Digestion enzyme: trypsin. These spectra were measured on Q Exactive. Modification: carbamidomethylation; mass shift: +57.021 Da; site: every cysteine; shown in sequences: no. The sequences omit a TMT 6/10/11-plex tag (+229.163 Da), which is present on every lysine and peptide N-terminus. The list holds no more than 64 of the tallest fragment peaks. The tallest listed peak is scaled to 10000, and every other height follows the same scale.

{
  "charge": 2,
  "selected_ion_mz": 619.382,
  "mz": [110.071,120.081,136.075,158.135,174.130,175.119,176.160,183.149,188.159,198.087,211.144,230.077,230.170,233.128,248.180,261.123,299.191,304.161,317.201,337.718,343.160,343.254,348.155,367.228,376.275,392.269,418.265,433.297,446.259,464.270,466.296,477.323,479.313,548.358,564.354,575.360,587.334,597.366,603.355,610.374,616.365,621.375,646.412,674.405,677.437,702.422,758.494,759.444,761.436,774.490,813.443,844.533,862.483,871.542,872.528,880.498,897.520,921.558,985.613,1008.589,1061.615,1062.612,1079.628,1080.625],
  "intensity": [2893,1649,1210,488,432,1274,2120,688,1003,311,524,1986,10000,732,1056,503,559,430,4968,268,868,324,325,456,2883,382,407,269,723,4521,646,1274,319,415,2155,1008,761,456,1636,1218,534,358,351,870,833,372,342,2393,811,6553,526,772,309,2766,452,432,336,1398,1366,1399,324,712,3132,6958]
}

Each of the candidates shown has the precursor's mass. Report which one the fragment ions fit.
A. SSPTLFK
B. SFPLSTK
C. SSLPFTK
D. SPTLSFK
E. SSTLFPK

B, that is, SFPLSTK. The number of matched b and y ions is 4 for A, 11 for B, 6 for C, 5 for D and 4 for E.

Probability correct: 99%
Marked peaks: 120.081 -> imm(F), 230.170 -> whole tag, 317.201 -> b1, 376.275 -> y1, 446.259 -> b2-H2O, 464.270 -> b2, 477.323 -> y2, 564.354 -> y3, 610.374 -> parent-H2O++, 646.412 -> a4, 674.405 -> b4, 677.437 -> y4, 761.436 -> b5, 774.490 -> y5, 862.483 -> b6, 921.558 -> y6